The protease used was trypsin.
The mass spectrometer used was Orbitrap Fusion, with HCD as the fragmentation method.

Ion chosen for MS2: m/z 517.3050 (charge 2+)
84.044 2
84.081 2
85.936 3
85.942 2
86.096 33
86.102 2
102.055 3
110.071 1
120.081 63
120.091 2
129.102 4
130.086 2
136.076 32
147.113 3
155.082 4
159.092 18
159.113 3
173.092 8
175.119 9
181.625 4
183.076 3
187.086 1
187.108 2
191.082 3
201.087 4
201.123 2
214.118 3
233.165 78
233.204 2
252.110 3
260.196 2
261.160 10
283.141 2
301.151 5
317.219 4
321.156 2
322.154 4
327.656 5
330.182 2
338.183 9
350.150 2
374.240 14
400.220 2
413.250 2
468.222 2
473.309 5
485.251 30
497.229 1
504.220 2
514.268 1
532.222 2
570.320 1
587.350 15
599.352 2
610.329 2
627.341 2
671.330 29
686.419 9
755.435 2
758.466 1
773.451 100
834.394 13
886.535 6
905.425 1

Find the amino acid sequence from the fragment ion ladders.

A precursor at m/z 517.3050 with charge 2+ means a neutral mass of 1032.595 Da.

y series, read from the C-terminus, starting from water plus a proton (19.018):
y1 147.113: +128.095 = K
y2 260.196: +113.083 = L/I
y3 317.219: +57.023 = G
y4 374.240: +57.021 = G
y5 473.309: +99.069 = V
y6 587.350: +114.041 = N
y7 686.419: +99.069 = V
y8 773.451: +87.032 = S
y9 886.535: +113.084 = L/I
Delta mass, final y ion to intact peptide (MH+): 147.07 = F

The matched peptide reads FISVNVGGLK and has a calculated mass of 1032.597 Da. These steps cannot tell L from I.

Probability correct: 99%
Identified fragments: [(84.081, "immonium K-NH3"), (86.096, "immonium L/I"), (120.081, "immonium F"), (129.102, "y1-H2O"), (130.086, "y1-NH3"), (147.113, "y1"), (159.113, "int SV-CO"), (187.108, "int SV"), (201.123, "int IS"), (214.118, "int VN"), (233.165, "a2"), (260.196, "y2"), (261.160, "b2"), (283.141, "int SVN-H2O"), (301.151, "int SVN"), (317.219, "y3"), (330.182, "b3-H2O"), (374.240, "y4"), (400.220, "int SVNV"), (473.309, "y5"), (570.320, "y6-NH3"), (587.350, "y6"), (686.419, "y7"), (755.435, "y8-H2O"), (773.451, "y8"), (886.535, "y9")]
Probably co-isolated: EAYWFYR, charge 2, m/z 517.74; its peaks: y1 175.119, b2 201.087, y2 338.183, y3 485.251, y4 671.330, y5 834.394, y6 905.425